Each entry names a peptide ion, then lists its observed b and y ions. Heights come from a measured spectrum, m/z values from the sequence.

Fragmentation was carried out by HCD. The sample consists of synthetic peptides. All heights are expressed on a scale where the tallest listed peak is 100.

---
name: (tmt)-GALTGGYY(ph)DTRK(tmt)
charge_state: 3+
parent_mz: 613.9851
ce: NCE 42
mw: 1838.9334
ms2:
  317.216: 100  # y3++
  376.276: 39  # y1
  358.229: 32  # b2
  471.313: 24  # b3
  686.403: 23  # b6
  741.863: 16  # y10++
  572.361: 15  # b4
  287.192: 14  # b1
  629.382: 11  # b5
  633.424: 10  # y3
  1207.523: 9  # b9
  685.321: 8  # y9++
  849.467: 7  # b7
  606.287: 6  # y7++
  634.797: 5  # y8++
  266.692: 4  # y2++
  732.840: 4  # b11++
  1268.587: 3  # y8
  1369.635: 3  # y9
  374.729: 2  # y4++

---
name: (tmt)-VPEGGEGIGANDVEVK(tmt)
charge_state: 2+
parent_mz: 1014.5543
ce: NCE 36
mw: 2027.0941
ms2:
  329.239: 100  # b1
  376.276: 46  # y1
  1699.870: 41  # y15
  703.455: 36  # y4
  1060.584: 34  # y8
  475.344: 31  # y2
  850.439: 24  # y15++
  604.387: 23  # y3
  1230.689: 16  # y10
  1325.653: 15  # b12
  932.525: 13  # y6
  555.334: 12  # b3
  818.482: 11  # y5
  968.525: 11  # b8
  798.419: 10  # b6
  1473.775: 10  # y13
  855.441: 9  # b7
  1003.562: 7  # y7
  1096.584: 6  # b10
  1553.765: 6  # b14
  1025.547: 5  # b9
  1173.668: 4  # y9
  669.377: 3  # b5
  1359.732: 3  # y11
  1416.753: 3  # y12
  1424.722: 3  # b13
  1652.833: 3  # b15
  426.291: 2  # b2
  1210.627: 2  # b11
  1602.817: 2  # y14

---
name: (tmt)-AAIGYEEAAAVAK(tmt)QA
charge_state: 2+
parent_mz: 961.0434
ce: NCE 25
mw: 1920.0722
ms2:
  485.328: 100  # b3
  916.520: 81  # b14++
  372.244: 79  # b2
  852.490: 73  # b13++
  646.409: 53  # y4
  1436.758: 43  # y12
  705.413: 37  # b5
  301.207: 35  # b1
  958.588: 32  # y8
  575.371: 31  # y3
  745.477: 30  # y5
  542.350: 29  # b4
  834.456: 27  # b6
  887.551: 26  # y7
  1087.631: 26  # y9
  1105.573: 25  # b9
  1275.678: 25  # b11
  816.514: 23  # y6
  1216.673: 22  # y10
  1176.610: 21  # b10
  1034.536: 17  # b8
  1379.737: 14  # y11

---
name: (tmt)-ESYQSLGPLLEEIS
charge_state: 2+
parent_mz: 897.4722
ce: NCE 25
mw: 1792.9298
ms2:
  937.483: 100  # b6
  994.504: 57  # b7
  737.367: 44  # b4
  1204.641: 31  # b9
  824.399: 23  # b5
  857.461: 17  # y8
  1317.725: 16  # b10
  219.134: 11  # y2
  800.440: 10  # y7
  609.308: 9  # b3
  477.219: 7  # y4
  1446.768: 7  # b11
  348.177: 6  # y3
  359.213: 5  # b1
  590.303: 4  # y5
  1575.810: 4  # b12
  106.050: 3  # y1
  446.245: 3  # b2
  970.546: 3  # y9
  1057.578: 2  # y10

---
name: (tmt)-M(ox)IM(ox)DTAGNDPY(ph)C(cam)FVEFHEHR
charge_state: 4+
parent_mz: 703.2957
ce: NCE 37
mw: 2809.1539
ms2:
  490.290: 100  # b2
  800.824: 92  # y11++
  175.119: 70  # y1
  854.390: 62  # y6
  312.178: 60  # y2
  725.348: 52  # y5
  534.218: 51  # y11+++
  578.279: 49  # y4
  377.206: 48  # b1
  441.220: 42  # y3
  637.325: 35  # b3
  953.459: 28  # y7
  853.400: 20  # b5
  1260.558: 20  # y9
  1100.527: 18  # y8
  427.699: 15  # y6++
  289.643: 12  # y4++
  630.783: 10  # y9++
  1503.588: 9  # y10
  924.437: 8  # b6
  363.178: 6  # y5++

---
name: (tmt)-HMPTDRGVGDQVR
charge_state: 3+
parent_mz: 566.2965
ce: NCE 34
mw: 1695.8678
ms2:
  648.322: 100  # b10++
  402.246: 97  # y3
  443.746: 76  # y8++
  175.119: 66  # y1
  498.270: 46  # b2
  367.229: 43  # b1
  712.351: 41  # b11++
  730.384: 33  # y7
  600.310: 29  # y11++
  574.294: 26  # y5
  665.830: 26  # y12++
  484.253: 25  # b6++
  761.885: 22  # b12++
  811.397: 22  # b5
  517.273: 8  # y4
  406.202: 6  # b5++
  562.298: 6  # b8++
  673.363: 6  # y6
  348.689: 5  # b4++

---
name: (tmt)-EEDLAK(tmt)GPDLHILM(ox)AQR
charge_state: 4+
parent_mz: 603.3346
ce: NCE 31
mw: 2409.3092
ms2:
  707.385: 100  # b9++
  763.927: 42  # b10++
  555.307: 35  # b11+++
  499.284: 27  # y8++
  634.334: 24  # y5
  747.418: 21  # y6
  593.001: 11  # b12+++
  442.742: 10  # y7++
  572.834: 9  # b6++
  832.456: 8  # b11++
  521.250: 7  # y4
  601.345: 5  # b7++
  374.215: 4  # y3
  630.696: 4  # b13+++
  175.119: 3  # y1
  679.708: 2  # b14+++
  716.366: 2  # b4
  884.477: 2  # y7
  703.387: 1  # b15+++
  746.073: 1  # b16+++
  787.404: 1  # b5

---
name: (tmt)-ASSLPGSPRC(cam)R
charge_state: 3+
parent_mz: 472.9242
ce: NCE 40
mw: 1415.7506
ms2:
  475.271: 100  # b3
  588.355: 41  # b4
  175.119: 36  # y1
  415.208: 32  # y7++
  388.239: 22  # b2
  829.410: 15  # y7
  558.783: 12  # y10++
  294.655: 11  # y4++
  301.207: 10  # b1
  335.150: 8  # y2
  471.751: 6  # y8++
  338.171: 4  # y5++
  515.267: 4  # y9++
  742.430: 4  # b6
  541.811: 3  # b9++
  732.357: 3  # y6
  675.336: 2  # y5
  366.682: 1  # y6++

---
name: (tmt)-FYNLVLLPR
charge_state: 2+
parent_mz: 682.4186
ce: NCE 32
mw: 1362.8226
ms2:
  979.581: 100  # b6
  866.497: 88  # b5
  987.599: 67  # y8
  1092.666: 63  # b7
  767.429: 62  # b4
  377.239: 51  # b1
  272.172: 46  # y2
  654.345: 30  # b3
  824.535: 29  # y7
  175.119: 24  # y1
  540.302: 19  # b2
  597.408: 18  # y5
  498.340: 17  # y4
  385.256: 14  # y3
  710.492: 14  # y6

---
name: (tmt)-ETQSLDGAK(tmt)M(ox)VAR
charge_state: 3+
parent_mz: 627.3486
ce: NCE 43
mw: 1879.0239
ms2:
  175.119: 100  # y1
  359.213: 58  # b1
  675.351: 28  # b4
  903.462: 28  # b6
  588.319: 26  # b3
  460.260: 25  # b2
  246.156: 17  # y2
  694.893: 17  # b9++
  345.224: 15  # y3
  489.292: 7  # y7++
  788.435: 7  # b5
  1031.521: 6  # b8
  960.484: 4  # b7

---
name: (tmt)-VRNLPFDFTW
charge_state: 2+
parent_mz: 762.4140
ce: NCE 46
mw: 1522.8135
ms2:
  536.311: 100  # b7++
  1071.615: 51  # b7
  205.097: 43  # y1
  405.263: 28  # b5++
  599.383: 24  # b3
  329.239: 21  # b1
  306.145: 19  # y2
  485.340: 17  # b2
  712.467: 15  # b4
  478.798: 12  # b6++
  956.588: 8  # b6
  809.519: 4  # b5
  609.845: 3  # b8++